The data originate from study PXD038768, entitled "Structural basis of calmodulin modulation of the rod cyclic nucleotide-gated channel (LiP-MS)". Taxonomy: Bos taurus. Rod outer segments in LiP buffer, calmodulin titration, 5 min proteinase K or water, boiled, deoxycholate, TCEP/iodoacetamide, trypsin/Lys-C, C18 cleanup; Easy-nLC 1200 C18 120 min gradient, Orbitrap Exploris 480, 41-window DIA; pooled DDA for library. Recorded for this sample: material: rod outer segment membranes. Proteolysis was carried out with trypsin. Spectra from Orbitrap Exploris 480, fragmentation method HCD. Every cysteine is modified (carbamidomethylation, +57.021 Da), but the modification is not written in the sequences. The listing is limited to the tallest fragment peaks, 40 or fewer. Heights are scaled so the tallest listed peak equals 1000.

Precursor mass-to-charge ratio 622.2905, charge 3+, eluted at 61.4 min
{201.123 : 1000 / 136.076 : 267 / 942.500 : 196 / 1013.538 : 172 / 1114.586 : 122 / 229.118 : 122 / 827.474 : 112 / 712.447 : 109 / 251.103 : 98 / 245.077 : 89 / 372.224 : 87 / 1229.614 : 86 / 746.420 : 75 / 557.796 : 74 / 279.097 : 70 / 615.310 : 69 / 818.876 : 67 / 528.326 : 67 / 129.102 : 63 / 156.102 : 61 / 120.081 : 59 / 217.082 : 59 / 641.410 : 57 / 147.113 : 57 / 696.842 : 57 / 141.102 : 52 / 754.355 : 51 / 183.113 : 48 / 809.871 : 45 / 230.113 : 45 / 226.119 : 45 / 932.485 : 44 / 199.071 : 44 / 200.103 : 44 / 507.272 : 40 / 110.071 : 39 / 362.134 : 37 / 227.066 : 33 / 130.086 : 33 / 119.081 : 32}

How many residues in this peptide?
Residue count: 16.

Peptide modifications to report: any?
No.

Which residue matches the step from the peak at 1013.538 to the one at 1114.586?
With a residue mass of 101.048, threonine (T) matches the gap of 101.048.

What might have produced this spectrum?
DIEDYDTADDALRPQK
Conf.: confident, 99%

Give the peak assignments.
y1+ +K = 147.113, y3+ +PQ = 372.224, y4+ +R = 528.326, y5+ +L = 641.410, y6+ +A = 712.447, y7+ +D = 827.474, y8+ +D = 942.500, y9+ +A = 1013.538, y9++ = 507.272, y10+ +T = 1114.586, y10++ = 557.796, y11+ +D = 1229.614, y11++ = 615.310, y12++ +Y = 696.842, y13++ +D = 754.355, y14++ +E = 818.876, b2+ +DI = 229.118, y1-H2O+ = 129.102, y1-NH3+ = 130.086, y14-H2O++ = 809.871, a2+ = 201.123, int(DT-H2O) = 199.071, int(DT) = 217.082, int(PQ) = 226.119, int(ED-H2O) = 227.066, int(ED) = 245.077, int(DY-CO) = 251.103, int(DY) = 279.097, imm(Y) = 136.076

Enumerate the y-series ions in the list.
y1, y3, y4, y5, y6, y7, y8, y9, y10, y11, y12, y13 and y14.

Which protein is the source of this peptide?
Rhodopsin kinase GRK1 (GRK1, P28327), residues 91 to 106.

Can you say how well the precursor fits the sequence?
Theoretical m/z = 622.2902, thus error = +0.5 ppm.